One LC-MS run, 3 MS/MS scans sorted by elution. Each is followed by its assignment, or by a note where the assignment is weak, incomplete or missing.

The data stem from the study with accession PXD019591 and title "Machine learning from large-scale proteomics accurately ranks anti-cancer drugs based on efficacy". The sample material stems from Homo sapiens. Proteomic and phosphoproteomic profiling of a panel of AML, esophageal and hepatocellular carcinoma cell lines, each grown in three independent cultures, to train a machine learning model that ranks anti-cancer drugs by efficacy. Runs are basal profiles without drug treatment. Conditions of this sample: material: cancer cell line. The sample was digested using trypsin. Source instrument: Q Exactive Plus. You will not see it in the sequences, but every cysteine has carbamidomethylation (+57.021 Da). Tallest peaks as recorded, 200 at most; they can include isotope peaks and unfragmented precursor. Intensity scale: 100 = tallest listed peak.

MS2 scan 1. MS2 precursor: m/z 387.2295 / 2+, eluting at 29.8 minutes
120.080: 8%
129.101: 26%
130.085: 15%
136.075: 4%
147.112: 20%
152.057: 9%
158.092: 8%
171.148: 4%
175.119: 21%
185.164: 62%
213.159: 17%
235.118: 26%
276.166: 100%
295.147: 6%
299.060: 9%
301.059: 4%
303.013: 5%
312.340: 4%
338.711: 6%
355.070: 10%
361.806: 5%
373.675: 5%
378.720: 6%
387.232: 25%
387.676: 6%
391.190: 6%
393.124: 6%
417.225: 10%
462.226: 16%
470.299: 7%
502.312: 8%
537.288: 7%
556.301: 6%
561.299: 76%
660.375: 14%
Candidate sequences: {"LVVADTR": 0.95}
Explained peaks: y1-NH3 = 158.092, y1 = 175.119, a2 = 185.164, b2 = 213.159, y2 = 276.166, parent-NH3^2+ = 378.720, y3 = 391.190, y4 = 462.226, y5 = 561.299, y6 = 660.375

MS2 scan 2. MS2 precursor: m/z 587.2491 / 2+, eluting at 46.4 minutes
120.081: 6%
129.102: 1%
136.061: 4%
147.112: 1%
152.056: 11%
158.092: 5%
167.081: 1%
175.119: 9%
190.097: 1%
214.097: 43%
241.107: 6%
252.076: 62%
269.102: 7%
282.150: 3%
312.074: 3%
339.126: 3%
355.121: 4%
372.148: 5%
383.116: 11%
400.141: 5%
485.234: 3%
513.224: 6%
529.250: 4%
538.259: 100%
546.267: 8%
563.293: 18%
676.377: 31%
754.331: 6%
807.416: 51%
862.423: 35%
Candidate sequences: unassigned

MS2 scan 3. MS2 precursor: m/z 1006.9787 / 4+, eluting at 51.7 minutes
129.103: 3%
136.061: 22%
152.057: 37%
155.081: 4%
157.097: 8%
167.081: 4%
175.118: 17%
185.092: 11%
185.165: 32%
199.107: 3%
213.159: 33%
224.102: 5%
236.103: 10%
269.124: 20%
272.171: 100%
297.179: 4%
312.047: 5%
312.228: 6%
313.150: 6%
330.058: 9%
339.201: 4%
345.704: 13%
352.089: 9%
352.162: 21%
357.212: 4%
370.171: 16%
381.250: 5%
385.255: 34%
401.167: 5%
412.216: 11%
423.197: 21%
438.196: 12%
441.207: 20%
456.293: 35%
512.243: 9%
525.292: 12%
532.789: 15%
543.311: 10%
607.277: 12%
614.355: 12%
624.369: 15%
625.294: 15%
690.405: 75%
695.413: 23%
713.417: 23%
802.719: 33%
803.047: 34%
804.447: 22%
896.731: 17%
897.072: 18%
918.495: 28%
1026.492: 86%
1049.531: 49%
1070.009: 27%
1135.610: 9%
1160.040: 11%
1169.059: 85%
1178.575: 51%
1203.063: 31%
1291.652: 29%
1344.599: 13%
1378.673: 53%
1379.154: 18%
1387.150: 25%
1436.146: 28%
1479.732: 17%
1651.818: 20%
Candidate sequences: {"IVVGSSVAPGNTAPSPSS[Phospho]PTSPTSDATTSLEMNNPHAIPR": 0.50, "IVVGSSVAPGNT[Phospho]APSPSSPTSPTSDATTSLEMNNPHAIPR": 0.20, "IVVGSSVAPGNTAPS[Phospho]PSSPTSPTSDATTSLEMNNPHAIPR": 0.15, "IVVGSSVAPGNTAPSPS[Phospho]SPTSPTSDATTSLEMNNPHAIPR": 0.10}
The doubt is over which residue is modified.
Explained peaks (top candidate): int VG-CO = 129.103, int PG = 155.081, int VG = 157.097, int PS-H2O = 167.081, y1 = 175.118, int PS = 185.092, a2 = 185.165, int PT = 199.107, b2 = 213.159, int PGN = 269.124, y2 = 272.171, y5^2+ = 297.179, b3 = 312.228, y6^2+ = 345.704, int PSS[Phospho] = 352.089, int PGNT = 370.171, y3 = 385.255, int PTSD = 401.167, int PGNTA = 441.207, y4 = 456.293, b6 = 543.311, b7-H2O = 624.369, y6 = 690.405, b8-H2O = 695.413, b8 = 713.417, y7 = 804.447, y25^3+ = 896.731, y25^3+ isotope = 897.072, y8 = 918.495, y19^2+ = 1026.492, y9 = 1049.531, y20^2+ = 1070.009, b13-H2O = 1135.610, y22^2+ = 1169.059, y10 = 1178.575, y11 = 1291.652, y25^2+ = 1344.599, y13 = 1479.732, y15 = 1651.818